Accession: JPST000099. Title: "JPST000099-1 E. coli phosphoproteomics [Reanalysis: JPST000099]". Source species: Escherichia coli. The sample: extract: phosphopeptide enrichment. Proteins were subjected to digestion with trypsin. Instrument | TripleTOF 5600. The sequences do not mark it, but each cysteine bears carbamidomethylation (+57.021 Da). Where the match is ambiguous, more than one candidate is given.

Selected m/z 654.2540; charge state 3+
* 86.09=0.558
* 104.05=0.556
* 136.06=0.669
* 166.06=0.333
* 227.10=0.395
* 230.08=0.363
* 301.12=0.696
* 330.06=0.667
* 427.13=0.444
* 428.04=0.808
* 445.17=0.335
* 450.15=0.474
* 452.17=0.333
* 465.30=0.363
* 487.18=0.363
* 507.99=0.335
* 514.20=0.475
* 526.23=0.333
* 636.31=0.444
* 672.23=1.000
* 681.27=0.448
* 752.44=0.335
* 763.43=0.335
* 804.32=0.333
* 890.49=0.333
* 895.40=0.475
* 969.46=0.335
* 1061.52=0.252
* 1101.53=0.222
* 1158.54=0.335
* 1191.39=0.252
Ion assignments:
y7: 672.23
Imm-L/I: 86.09
Imm-M: 104.05
b11-H2O: 895.40
y4: 427.13
b2: 230.08
b5: 487.18
Top hit: NDAADLGAAGGMGGMGGMGGM[Oxidation]M[Oxidation] (weak)